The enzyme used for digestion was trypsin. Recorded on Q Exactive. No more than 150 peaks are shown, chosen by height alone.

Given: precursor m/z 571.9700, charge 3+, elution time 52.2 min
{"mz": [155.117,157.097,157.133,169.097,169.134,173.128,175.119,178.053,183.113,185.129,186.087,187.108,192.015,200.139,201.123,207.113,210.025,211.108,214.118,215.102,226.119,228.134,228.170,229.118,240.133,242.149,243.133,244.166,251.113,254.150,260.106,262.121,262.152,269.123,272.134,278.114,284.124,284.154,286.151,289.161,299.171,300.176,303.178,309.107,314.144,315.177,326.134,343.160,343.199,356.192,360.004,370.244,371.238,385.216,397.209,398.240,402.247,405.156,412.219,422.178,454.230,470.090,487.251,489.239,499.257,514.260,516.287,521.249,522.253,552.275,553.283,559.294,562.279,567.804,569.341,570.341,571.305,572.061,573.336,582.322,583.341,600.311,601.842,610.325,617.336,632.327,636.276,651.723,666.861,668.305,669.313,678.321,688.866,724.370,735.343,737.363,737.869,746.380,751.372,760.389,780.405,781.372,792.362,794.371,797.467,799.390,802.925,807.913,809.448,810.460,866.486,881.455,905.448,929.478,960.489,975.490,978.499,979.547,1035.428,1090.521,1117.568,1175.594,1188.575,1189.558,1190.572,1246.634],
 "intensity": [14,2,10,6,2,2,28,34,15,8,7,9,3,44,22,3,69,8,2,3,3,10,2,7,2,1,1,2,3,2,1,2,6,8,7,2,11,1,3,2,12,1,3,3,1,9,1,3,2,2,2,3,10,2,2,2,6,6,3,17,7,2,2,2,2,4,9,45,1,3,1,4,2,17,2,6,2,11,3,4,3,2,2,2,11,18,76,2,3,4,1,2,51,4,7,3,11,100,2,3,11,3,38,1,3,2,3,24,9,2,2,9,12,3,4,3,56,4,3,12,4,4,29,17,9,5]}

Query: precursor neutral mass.
1712.888 Da, i.e. (m/z − 1.00728) × 3.

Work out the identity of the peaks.
175.119 [y1 +R], 262.152 [y2 +S], 422.178 [y3 +C(+57.02)], 521.249 [y4 +V], 636.276 [y5 +D], 735.343 [y6 +V], 792.362 [y7 +G], 905.448 [y8 +L], 1188.575 [y11 +PAD], 185.129 [b2 +IA], 299.171 [b3 +N], 398.240 [b4 +V], 809.448 [b8], 979.547 [b10 +LG], 405.156 [y3-NH3], 157.133 [a2], 370.244 [a4], 284.124 [internal-PAD], 397.209 [internal-PADL], 412.219 [internal-KPAD], 454.230 [internal-PADLG], 300.176 [b3 isotope], 522.253 [y4 isotope]

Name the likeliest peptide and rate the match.
IANVKPADLGVDVC(+57.02)SR
Chance of being right: 99%
Close rivals: none found

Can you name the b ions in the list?
b2, b3, b4, b8 and b10.